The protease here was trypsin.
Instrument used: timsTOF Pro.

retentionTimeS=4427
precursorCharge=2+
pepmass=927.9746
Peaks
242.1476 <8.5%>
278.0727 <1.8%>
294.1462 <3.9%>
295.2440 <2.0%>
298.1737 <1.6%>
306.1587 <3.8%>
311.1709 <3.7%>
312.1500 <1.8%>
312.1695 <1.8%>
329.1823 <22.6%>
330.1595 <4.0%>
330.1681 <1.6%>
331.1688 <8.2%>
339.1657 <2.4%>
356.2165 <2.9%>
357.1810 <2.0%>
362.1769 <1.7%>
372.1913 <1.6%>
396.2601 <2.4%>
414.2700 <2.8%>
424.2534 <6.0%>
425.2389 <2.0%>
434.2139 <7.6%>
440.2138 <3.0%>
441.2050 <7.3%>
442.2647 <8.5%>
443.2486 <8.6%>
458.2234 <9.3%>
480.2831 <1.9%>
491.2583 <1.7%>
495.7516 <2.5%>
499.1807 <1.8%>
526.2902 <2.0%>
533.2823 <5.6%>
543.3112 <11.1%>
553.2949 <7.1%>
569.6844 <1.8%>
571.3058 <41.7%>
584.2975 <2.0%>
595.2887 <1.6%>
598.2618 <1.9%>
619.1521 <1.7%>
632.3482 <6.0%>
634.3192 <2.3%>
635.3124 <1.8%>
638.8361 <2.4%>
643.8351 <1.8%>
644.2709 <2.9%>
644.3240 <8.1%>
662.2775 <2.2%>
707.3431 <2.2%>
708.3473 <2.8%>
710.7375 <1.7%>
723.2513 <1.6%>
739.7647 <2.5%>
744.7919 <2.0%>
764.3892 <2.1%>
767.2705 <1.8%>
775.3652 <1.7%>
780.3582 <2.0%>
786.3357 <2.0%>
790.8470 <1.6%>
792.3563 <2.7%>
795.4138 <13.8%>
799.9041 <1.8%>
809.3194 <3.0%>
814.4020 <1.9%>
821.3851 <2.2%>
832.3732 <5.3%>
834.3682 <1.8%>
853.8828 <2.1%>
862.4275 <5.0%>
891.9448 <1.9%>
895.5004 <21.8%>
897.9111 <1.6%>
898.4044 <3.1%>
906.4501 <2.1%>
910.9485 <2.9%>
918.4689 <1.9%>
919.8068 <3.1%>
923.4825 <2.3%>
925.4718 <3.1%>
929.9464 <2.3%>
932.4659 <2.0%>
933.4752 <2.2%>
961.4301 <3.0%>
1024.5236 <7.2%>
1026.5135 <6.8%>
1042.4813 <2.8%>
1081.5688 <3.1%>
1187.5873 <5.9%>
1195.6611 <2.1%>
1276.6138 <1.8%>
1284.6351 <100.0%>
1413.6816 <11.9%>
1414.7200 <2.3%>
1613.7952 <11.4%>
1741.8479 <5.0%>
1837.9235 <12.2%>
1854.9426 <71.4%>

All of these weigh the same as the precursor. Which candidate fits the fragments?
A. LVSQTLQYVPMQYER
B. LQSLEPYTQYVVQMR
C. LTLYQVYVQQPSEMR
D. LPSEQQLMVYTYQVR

B

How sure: 99%
Annotation:
  242.15 b2
  306.16 y2
  311.17 b3-H2O
  312.15 b3-NH3
  329.18 b3
  414.27 a4
  424.25 b4-H2O
  425.24 b4-NH3
  434.21 y3
  442.26 b4
  458.22 int(QSLE)
  533.28 y4
  543.31 a5
  553.29 b5-H2O
  571.31 b5
  632.35 y5
  634.32 y10-NH3++
  707.34 y11++
  795.41 y6
  814.40 b7-NH3
  862.43 y14-H2O++
  906.45 y7-NH3
  923.48 y7
  932.47 b8
  933.48 b8 isotope
  1024.52 y8
  1187.59 y9
  1284.64 y10
  1413.68 y11
  1613.80 y13
  1741.85 y14
  1854.94 parent